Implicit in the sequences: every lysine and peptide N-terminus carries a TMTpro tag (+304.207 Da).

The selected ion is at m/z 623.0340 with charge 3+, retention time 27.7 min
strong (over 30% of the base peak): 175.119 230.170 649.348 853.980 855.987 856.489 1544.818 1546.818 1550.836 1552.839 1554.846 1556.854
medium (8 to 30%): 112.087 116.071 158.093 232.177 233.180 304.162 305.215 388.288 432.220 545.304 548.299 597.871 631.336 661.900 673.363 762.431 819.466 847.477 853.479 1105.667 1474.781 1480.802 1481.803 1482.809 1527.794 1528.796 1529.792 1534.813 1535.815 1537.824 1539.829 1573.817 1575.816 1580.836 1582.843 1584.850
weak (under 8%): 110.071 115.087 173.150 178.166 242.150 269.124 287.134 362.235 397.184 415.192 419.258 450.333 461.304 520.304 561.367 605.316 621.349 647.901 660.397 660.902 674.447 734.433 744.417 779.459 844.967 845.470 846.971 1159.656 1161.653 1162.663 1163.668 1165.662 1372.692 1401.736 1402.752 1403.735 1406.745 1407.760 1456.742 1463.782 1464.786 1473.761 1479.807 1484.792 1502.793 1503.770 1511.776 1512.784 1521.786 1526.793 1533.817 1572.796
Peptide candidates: {"GGETIKQLQER": "99%"}
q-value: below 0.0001; Neutral mass: 1866.080 Da; Residues whose order the peaks leave open: none
Explained peaks: imm R-NH3 (112.087), y1-NH3 (158.093), y1 (175.119), y2-NH3 (287.134), y2 (304.162), intact tag (305.215), b1 (362.235), y3-NH3 (415.192), b2 (419.258), y3 (432.220), a3 (520.304), y4 (545.304), b3 (548.299), b6^2 (597.871), a4 (621.349), b4-H2O (631.336), b4 (649.348), y8^2 (660.397), y8^2 13C (660.902), b7^2 (661.900), y5 (673.363), a5 (734.433), b5-H2O (744.417), b5 (762.431), y6 (1105.667)

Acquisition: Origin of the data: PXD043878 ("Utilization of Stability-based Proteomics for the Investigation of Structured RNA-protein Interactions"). In terms of species, the sample is from Homo sapiens. Sample conditions: strain: LNCaP; material: nuclear lysate. The peptides come from proteins digested with trypsin. MS instrument: Orbitrap Exploris 480 | fragmentation: HCD.